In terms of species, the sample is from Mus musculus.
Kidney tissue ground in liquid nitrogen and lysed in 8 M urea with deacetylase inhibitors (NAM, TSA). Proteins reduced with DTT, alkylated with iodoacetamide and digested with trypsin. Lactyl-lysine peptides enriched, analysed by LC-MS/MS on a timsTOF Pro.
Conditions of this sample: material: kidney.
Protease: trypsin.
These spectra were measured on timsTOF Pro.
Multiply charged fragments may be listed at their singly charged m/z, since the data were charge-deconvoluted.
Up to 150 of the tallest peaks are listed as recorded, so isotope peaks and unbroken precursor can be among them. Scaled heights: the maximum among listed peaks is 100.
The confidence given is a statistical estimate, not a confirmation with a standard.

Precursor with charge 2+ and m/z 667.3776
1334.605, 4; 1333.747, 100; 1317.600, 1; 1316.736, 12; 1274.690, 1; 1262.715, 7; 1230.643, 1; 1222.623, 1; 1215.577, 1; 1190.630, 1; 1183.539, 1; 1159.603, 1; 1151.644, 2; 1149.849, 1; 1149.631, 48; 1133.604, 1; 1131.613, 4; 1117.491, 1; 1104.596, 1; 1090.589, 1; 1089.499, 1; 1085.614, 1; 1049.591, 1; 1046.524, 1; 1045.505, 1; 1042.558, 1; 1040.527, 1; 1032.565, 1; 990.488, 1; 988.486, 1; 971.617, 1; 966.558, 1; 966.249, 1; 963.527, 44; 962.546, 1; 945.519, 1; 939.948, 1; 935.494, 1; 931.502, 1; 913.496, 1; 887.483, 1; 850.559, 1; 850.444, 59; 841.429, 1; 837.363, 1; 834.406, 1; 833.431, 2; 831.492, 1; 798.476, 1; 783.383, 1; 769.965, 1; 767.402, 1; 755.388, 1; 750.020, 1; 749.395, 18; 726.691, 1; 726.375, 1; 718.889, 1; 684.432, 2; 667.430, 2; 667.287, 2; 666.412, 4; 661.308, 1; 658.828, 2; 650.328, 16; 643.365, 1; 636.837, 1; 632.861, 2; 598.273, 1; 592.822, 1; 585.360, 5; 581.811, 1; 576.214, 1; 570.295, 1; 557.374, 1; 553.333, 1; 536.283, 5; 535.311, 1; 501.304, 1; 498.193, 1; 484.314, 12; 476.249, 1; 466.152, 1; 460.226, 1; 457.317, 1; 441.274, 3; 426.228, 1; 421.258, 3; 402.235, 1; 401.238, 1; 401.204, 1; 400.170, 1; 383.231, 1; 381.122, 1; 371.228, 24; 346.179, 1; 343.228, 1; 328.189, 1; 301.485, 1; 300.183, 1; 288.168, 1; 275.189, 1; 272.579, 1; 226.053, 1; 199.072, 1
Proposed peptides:
  AIK[Carboxymethyl]LTVNDFVR: 0.75
Precursor neutral mass: 1332.741 Da
Ion assignments:
371.228 → b3
383.231 → internal K[Carboxymethyl]LT-H2O
401.238 → internal K[Carboxymethyl]LT
421.258 → y3
484.314 → b4
536.283 → y4
585.360 → b5
650.328 → y5
684.432 → b6
749.395 → y6
798.476 → b7
850.444 → y7
913.496 → b8
945.519 → y8-H2O
963.527 → y8
1042.558 → b9-H2O
1131.613 → y9-H2O
1149.631 → y9
1262.715 → y10
1333.747 → p